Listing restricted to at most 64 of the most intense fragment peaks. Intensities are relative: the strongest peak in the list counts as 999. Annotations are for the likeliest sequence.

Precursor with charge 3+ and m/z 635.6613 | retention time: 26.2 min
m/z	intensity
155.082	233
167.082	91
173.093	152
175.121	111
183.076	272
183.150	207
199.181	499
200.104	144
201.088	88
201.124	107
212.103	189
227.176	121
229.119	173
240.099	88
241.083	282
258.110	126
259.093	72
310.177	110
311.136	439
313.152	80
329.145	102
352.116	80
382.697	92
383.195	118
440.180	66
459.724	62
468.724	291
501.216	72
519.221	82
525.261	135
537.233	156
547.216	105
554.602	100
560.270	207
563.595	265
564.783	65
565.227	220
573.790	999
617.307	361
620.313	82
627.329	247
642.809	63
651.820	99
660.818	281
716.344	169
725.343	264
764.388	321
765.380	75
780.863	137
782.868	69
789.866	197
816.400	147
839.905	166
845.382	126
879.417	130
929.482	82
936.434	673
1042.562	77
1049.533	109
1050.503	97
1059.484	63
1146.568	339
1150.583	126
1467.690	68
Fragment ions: 310.177 y2 +YK; 620.313 y4 +FY; 1150.583 y9; 839.905 y14²⁺; 560.270 y14³⁺; 227.176 b2 +LI; 782.868 y13-NH3²⁺; 199.181 a2
Peptide: LIPNTSESESKVFYYK
P(correct): 90%
Competing matches: none
Mods: none; Theoretical neutral mass: 1903.9567 Da; Mass error: +2.8 ppm; Matched intensity: 12%; Cleavages seen: 4 of 15; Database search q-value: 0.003
Another precursor seems to contribute: EAQEESSPIGDHGTFFR, 3+, precursor 636.29. Ions: 175.121 y1; 201.088 b2; 329.145 b3; 627.329 y5; 764.388 y6; 879.417 y7; 936.434 y8; 1146.568 y10

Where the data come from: Experimental condition: organism: Plasmodium falciparum; strain: NF54; extract: streptavidin pull-down of biotinylated proteins; method: nanoLC-MS/MS Orbitrap Exploris 480 DDA positive mode. Proteins were digested with trypsin. Peptides were fragmented with HCD.